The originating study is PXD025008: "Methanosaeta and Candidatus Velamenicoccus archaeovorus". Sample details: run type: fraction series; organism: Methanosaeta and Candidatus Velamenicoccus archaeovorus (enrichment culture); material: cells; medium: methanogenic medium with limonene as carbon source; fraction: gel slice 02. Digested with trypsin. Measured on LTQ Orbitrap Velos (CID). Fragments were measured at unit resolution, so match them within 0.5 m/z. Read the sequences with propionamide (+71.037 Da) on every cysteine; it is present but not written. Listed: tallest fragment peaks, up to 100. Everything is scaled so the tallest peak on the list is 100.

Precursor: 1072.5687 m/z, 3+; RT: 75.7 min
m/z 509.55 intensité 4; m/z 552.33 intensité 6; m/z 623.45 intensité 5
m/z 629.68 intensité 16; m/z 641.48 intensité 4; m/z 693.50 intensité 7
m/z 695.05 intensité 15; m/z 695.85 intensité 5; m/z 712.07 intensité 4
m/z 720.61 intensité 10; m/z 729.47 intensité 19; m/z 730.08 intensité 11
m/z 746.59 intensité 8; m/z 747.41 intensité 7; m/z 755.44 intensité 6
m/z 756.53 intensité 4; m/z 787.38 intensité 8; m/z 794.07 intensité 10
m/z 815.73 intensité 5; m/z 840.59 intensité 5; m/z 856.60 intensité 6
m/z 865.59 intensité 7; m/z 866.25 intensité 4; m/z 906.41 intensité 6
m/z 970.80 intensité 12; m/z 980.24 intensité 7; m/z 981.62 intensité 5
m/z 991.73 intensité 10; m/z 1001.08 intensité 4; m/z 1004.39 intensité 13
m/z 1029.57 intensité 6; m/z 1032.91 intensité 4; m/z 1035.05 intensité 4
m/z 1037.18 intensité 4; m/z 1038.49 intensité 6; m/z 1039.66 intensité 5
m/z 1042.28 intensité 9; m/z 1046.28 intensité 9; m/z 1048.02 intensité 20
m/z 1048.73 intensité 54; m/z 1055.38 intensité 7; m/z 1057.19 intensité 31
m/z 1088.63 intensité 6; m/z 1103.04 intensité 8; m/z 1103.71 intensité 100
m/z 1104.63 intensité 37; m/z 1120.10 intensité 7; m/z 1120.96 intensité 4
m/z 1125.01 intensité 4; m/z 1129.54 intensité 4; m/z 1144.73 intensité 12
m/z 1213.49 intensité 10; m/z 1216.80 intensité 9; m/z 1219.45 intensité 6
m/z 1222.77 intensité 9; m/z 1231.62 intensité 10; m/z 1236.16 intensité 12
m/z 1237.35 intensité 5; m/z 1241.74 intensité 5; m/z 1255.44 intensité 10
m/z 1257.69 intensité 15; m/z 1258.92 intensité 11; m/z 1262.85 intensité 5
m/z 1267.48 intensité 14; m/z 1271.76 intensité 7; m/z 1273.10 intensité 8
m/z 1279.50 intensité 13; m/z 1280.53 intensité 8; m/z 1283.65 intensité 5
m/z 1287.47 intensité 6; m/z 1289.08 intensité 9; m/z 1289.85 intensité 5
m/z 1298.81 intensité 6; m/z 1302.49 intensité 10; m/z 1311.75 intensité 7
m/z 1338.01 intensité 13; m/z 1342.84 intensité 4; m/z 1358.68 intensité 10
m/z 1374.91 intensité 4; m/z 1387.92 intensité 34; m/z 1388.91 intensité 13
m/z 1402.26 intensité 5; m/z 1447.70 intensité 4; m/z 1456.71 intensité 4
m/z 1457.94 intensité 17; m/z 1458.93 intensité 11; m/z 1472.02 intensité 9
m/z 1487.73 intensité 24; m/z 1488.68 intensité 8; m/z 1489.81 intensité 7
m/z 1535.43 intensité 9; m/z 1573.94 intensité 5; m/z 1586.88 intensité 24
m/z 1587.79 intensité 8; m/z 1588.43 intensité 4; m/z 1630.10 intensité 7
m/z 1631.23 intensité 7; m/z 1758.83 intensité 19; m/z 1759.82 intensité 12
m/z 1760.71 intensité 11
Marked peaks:
y7 746.59
y10 1103.71
y11 1216.80
y14 1457.94
y16 1630.10
y16++ 815.73
y19++ 980.24
y23++ 1231.62
y24++ 1289.08
y26++ 1402.26
b7 755.44
b9 981.62
b10 1144.73
b11 1257.69
b12++ 695.05
b13 1487.73
b14 1586.88
b14++ 794.07
b16 1758.83
b20++ 1057.19
b24++ 1279.50
b26++ 1358.68
b29++ 1535.43
y6-H2O 641.48
y13-H2O 1342.84
b6-NH3 623.45
b19-H2O++ 991.73
b20-H2O++ 1048.02
y7-NH3 or y14++ 729.47
y10 isotope 1104.63
b13 isotope 1488.68
b14 isotope 1587.79
y16 isotope 1631.23
b16 isotope 1759.82
Leading candidate: VAELNLDPEYLMVVGDPGSIPFISTGLIQK, probability 99%
Elemental formula: C147H235N33O45S | Calculated mass: 3214.6836 Da | Matched intensity: 48% | Cleavages seen: 16 of 29 | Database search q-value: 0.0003 | Residues whose order the peaks leave open: V1-L4, N5-L6, P8-E9, G15-D16, P17-S19, P21-I23, T25-G26, L27-Q29